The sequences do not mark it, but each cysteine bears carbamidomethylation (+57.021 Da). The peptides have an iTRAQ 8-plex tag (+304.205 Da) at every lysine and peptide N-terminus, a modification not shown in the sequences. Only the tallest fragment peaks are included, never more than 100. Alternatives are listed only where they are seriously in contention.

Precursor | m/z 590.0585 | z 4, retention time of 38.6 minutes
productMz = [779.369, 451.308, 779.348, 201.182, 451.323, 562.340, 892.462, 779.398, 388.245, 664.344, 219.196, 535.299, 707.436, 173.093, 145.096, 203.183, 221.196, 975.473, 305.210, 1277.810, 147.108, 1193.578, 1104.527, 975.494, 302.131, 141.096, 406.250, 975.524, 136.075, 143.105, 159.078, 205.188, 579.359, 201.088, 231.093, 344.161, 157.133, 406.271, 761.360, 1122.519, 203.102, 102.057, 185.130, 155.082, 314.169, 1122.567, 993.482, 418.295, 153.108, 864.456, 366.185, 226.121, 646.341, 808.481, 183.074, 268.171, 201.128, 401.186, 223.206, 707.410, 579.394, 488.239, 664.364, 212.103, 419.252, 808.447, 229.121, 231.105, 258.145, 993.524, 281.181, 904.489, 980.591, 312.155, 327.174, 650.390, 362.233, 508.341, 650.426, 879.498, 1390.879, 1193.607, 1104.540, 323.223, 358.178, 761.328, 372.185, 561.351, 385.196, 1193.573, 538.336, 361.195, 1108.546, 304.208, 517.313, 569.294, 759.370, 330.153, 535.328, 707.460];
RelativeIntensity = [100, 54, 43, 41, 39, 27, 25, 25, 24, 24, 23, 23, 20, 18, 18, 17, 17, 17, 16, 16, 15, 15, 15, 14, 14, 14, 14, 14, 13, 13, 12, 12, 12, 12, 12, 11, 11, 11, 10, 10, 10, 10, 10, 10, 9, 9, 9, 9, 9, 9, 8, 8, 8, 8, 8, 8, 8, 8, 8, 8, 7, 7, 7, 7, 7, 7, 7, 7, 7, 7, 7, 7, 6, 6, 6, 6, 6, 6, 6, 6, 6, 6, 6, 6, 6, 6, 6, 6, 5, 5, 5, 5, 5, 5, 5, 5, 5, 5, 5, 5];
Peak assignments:
ion	m/z
y1+	451.323
y2+	579.394
y3+	650.426
y4+	707.436
y5+	808.481
y6+	879.498
y7+	980.591
b1+	406.271
b2+	535.299
b3+	664.344
b4+	779.369
b5+	892.462
b6+	993.524
b7+	1122.567
b8+	1193.578
y2-NH3+	562.340
b2-H2O+	517.313
b3-H2O+	646.341
b4-H2O+	761.360
b6-H2O+	975.494
b7-H2O+	1104.540
a5+	864.456
TEA internal	302.131
EAI internal	314.169
TGAQ internal	358.178
Imm-E	102.057
whole tag	305.210
Peptide matches: {"TEEDLTEAIATATGAQK": 0.99}
Modified residues: only the fixed ones
Elemental formula: C86[13C]14H169N25[15N]2O37
Explained intensity: 35%
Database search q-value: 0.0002
Neutral mass: 2356.205 Da

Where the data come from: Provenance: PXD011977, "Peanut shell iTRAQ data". Sample source (organism): Arachis hypogaea. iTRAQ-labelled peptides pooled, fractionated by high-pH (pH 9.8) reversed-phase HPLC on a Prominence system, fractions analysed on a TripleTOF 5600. Recorded for this sample: run type: fraction series; material: shell; extract: high-pH reversed-phase peptide fraction; itraq channels: mixed treatment conditions. The digesting enzyme was trypsin. Acquisition instrument: TripleTOF 5600.